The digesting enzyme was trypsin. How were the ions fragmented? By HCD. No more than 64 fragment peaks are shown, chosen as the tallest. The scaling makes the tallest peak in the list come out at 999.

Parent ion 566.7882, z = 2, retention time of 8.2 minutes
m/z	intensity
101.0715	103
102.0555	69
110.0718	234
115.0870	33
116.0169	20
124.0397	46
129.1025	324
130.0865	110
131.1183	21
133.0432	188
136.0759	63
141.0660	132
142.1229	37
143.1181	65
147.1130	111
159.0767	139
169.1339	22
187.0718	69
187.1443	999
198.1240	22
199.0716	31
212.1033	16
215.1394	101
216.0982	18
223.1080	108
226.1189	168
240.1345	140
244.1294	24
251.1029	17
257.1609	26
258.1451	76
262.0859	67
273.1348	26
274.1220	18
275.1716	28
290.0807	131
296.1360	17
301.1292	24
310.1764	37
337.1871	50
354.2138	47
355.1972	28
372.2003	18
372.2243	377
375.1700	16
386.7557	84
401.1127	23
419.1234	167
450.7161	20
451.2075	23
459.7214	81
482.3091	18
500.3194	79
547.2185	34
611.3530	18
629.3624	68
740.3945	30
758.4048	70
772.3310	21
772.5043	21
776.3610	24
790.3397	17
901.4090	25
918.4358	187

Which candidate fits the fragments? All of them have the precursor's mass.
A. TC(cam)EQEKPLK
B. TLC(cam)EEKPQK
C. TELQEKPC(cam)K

Answer: B, TLC(cam)EEKPQK. Ion matches (b and y): 2 for A, 10 for B and 1 for C.

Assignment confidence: almost certain, 99%
Peak assignments: 147.1130 = y1; 275.1716 = y2; 372.2243 = y3; 500.3194 = y4; 629.3624 = y5; 758.4048 = y6; 918.4358 = y7; 459.7214 = y7++; 215.1394 = b2; 375.1700 = b3; 129.1025 = y1-H2O; 130.0865 = y1-NH3; 257.1609 = y2-H2O; 258.1451 = y2-NH3; 354.2138 = y3-H2O; 355.1972 = y3-NH3; 482.3091 = y4-H2O; 611.3530 = y5-H2O; 740.3945 = y6-H2O; 901.4090 = y7-NH3; 450.7161 = y7-H2O++; 451.2075 = y7-NH3++; 187.1443 = a2; 198.1240 = internal PQ-CO; 226.1189 = internal PQ; 262.0859 = internal C(cam)E-CO; 274.1220 = internal LC(cam); 290.0807 = internal C(cam)E; 401.1127 = internal C(cam)EE-H2O; 419.1234 = internal C(cam)EE; 547.2185 = internal C(cam)EEK; 101.0715 = Q immonium; 102.0555 = E immonium; 133.0432 = C(cam) immonium